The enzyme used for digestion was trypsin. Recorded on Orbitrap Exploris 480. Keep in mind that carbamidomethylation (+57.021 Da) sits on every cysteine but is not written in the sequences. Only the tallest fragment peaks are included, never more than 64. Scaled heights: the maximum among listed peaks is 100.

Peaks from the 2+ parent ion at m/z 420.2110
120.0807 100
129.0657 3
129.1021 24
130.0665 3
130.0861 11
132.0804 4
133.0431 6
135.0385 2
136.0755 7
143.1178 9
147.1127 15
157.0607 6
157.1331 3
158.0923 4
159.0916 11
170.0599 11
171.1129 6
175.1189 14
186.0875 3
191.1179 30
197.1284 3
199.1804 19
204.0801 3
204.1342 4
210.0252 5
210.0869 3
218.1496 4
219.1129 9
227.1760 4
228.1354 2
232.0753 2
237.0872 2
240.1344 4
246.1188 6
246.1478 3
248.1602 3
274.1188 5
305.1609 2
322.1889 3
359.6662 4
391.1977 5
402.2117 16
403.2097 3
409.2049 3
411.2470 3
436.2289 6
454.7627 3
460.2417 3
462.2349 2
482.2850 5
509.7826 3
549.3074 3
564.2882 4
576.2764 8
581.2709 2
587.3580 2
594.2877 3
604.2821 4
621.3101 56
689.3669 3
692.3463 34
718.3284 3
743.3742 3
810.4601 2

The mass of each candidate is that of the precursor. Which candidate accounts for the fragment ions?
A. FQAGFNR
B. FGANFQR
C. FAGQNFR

Answer: C

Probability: 99%
Annotation:
immonium F: 120.08
int(AG): 129.07
y(1)-17: 158.09
y(1): 175.12
int(GQ): 186.09
a(2): 191.12
b(2): 219.11
y(2)-17: 305.16
y(2): 322.19
y(3): 436.23
y(4): 564.29
y(5)-17: 604.28
y(5): 621.31
y(6): 692.35